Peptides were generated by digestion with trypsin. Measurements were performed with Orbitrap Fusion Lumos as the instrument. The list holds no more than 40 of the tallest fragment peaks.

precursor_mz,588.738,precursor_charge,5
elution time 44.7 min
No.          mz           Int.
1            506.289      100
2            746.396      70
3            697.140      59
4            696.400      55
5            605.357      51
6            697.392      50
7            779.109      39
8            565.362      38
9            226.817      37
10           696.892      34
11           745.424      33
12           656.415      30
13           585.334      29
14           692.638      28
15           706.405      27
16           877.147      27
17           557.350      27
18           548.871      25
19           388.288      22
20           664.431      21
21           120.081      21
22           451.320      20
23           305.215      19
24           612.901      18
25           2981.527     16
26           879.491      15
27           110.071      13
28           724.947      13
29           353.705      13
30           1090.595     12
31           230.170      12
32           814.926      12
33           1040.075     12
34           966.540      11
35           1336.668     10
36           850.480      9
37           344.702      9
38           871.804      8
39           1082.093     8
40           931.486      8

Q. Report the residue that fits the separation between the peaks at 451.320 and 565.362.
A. The separation is 114.042, consistent with asparagine (N) at residue mass 114.043.

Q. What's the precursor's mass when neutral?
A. It comes to 2938.654 Da, via (m/z − 1.00728) × 5.

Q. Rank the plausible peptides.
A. [TMTpro]-SGGVTFAARPQDHSQK[TMTpro]VNK[TMTpro]
Confidence in the match: 99%

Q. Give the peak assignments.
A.
imm. H: 110.071
imm. F: 120.081
cleaved tag: 305.215
y1: 451.320
b3: 506.289
y4²⁺: 548.871
y2: 565.362
p-NH3⁵⁺: 585.334
b4: 605.357
y5²⁺: 612.901
y6²⁺: 656.415
y3: 664.431
y13³⁺: 696.400
b5: 706.405
y7²⁺: 724.947
y14³⁺: 745.424
b12²⁺: 746.396
y15³⁺: 779.109
b13²⁺: 814.926

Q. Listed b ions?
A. b3, b4, b5, b12 and b13.